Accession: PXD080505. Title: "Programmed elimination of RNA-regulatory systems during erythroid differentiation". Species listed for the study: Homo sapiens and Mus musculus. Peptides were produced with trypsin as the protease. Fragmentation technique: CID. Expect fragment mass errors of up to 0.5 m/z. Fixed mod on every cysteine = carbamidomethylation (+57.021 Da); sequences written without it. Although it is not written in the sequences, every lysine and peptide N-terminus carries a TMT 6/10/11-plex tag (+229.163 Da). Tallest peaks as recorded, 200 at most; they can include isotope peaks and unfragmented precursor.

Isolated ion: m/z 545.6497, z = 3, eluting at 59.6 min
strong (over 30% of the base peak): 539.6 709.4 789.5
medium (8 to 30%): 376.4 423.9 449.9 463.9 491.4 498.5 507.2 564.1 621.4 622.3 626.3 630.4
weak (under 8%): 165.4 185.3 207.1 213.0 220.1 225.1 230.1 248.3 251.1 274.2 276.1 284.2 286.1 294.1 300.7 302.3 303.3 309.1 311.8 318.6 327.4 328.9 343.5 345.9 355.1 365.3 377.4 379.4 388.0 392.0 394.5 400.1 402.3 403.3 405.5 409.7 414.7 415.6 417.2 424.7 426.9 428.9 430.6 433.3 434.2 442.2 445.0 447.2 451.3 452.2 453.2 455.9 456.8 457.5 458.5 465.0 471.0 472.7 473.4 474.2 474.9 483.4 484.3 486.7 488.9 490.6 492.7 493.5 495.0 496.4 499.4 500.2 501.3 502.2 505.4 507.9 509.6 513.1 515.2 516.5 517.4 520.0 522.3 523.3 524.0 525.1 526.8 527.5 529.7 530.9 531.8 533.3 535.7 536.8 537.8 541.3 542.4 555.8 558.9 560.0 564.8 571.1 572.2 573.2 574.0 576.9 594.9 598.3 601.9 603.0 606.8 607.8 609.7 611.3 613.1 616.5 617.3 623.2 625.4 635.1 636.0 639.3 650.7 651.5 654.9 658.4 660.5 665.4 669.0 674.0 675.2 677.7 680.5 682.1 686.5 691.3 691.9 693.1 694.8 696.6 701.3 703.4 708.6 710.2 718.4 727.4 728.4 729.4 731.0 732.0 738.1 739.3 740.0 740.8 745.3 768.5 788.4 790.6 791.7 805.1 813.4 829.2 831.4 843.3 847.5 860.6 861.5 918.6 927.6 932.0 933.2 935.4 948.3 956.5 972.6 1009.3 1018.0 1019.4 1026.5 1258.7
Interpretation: LLGLYHSMDK
Assignment confidence: 99%
Modifications: only the fixed ones | Theoretical neutral mass: 1633.9267 Da | Share of listed intensity explained: 58% | Bond coverage: 6 of 9 | Precursor neutral mass: 1633.927 Da | Order taken from the database: L1-L4
Fragment assignments:
p-H2O+++	539.6
y4	709.4
b5	789.5
b6++	463.9
b7++	507.2
y3	622.3
b9++	630.4
y2	491.4
y1	376.4
y5++	423.9
b4	626.3
b7-H2O++	498.5
b8-H2O++	564.1
b9-H2O++	621.4
y4 13C	710.2
y1 13C	377.4
b5 13C	790.6
y3 13C	623.2